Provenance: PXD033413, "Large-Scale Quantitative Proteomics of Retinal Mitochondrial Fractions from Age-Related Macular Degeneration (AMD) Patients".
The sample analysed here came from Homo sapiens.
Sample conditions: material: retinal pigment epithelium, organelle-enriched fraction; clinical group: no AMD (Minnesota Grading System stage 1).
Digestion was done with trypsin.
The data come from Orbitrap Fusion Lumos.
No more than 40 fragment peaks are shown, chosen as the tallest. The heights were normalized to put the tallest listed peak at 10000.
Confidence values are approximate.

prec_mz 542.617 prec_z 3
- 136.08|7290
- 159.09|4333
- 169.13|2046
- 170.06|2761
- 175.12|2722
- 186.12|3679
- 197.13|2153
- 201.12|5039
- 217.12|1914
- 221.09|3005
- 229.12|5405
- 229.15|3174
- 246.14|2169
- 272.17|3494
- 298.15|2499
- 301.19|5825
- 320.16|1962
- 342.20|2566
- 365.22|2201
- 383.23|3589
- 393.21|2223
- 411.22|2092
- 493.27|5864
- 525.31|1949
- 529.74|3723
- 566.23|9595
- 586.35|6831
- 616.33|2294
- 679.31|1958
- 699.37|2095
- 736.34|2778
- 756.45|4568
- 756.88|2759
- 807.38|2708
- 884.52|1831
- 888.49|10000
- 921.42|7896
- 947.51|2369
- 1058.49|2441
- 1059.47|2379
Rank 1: LDILIHNAGISSC[Carbamidomethyl]GR
Confidence: almost certain
Next best: n/a
PTMs: carbamidomethylation on C13; Chemical formula: C68H116N22O22S; Calculated mass: 1624.8355 Da; Explained intensity: 35%; Cleavages seen: 10 of 14; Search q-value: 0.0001; Observed mass: 1624.829 Da; Residues the ladder does not order: S11-G14
Fragment matches: y1 175.12, a2 201.12, b2 229.12, b3 342.20, y10 2+ 529.74, y5 566.23, y6 679.31, y13 2+ 699.37, y7 736.34, y14 2+ 756.88, y8 807.38, y9 921.42, y10 1058.49